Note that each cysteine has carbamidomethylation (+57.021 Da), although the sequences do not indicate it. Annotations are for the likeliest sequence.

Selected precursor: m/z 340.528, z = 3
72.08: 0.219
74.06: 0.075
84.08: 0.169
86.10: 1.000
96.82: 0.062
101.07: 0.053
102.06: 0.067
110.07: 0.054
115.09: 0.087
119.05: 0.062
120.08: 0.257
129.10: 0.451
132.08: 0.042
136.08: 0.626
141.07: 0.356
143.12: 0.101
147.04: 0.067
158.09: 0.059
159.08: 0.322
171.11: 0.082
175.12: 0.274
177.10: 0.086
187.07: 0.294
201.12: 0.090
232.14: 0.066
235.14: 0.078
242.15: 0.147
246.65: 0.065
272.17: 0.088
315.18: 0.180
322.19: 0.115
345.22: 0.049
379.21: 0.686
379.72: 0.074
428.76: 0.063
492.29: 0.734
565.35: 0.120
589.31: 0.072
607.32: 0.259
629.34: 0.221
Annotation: [(175.12, "y1"), (272.17, "y2"), (629.34, "y5"), (315.18, "y5++"), (428.76, "y7++"), (158.09, "y1-NH3"), (565.35, "y5-CH4SO"), (235.14, "a2"), (72.08, "imm. V"), (84.08, "imm. K-NH3"), (86.10, "imm. L/I"), (136.08, "imm. Y")]
Best hit: YVKPM(+15.99)LPR (confidence 0.98)
Formula: C47H78N12O11S; Explained intensity: 39%; Backbone bonds with an ion: 4 of 7

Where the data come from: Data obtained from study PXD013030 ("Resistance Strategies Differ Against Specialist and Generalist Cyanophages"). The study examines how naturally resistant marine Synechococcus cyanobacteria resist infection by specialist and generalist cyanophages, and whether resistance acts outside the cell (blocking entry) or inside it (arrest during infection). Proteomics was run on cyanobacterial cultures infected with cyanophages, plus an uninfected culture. Proteins extracted in 2% SDC with sonication, reduced, alkylated and digested twice with trypsin, desalted on C18 tips; label-free reverse-phase nanoLC (180 min gradient) on a Q Exactive Plus, positive mode, top-10 HCD. The sample: organism: Synechococcus; treatment: uninfected. Digestion enzyme: trypsin. Fragmentation by HCD.